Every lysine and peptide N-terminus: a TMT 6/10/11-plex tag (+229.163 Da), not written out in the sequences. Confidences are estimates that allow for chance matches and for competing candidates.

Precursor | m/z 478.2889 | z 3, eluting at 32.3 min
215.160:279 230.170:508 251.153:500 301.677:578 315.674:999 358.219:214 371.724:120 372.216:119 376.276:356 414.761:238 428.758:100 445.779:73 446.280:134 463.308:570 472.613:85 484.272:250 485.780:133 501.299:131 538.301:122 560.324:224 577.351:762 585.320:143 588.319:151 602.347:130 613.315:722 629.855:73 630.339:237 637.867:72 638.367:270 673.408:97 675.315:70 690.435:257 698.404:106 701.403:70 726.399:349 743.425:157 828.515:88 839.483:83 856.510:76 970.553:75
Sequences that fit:
1) RDEILNSK (confident)
Modified residues: only the fixed ones | Chemical formula: C56[13C]8H111N15[15N]2O19 | Explained intensity: 73% | Protein: Short stop, isoform H (shot, A1Z9J3) | Neutral mass: 1431.845 Da
Fragment ions:
230.17 → tag ion
251.15 → b2++
315.67 → b3++
372.22 → b4++
376.28 → y1
428.76 → b5++
446.28 → y2-NH3
463.31 → y2
472.61 → parent-NH3+++
484.27 → b2-NH3
485.78 → b6++
501.30 → b2
560.32 → y3-NH3
577.35 → y3
602.35 → a3
613.32 → b3-NH3
630.34 → b3
673.41 → y4-NH3
690.44 → y4
726.40 → b4-NH3
743.43 → b4
828.52 → a5
839.48 → b5-NH3
856.51 → b5
970.55 → b6

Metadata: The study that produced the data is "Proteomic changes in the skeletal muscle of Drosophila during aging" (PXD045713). Biological source: Drosophila melanogaster. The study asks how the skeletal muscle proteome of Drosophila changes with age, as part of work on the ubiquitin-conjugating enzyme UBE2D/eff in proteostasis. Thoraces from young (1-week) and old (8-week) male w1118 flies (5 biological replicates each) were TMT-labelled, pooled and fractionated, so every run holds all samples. Experimental condition: run type: fraction series; strain: w1118; material: thorax (skeletal muscle), male; mixed conditions: age 1 week and 8 weeks; fraction: 14. Protease used: trypsin. The spectra come from Orbitrap Fusion, and fragmentation was by HCD.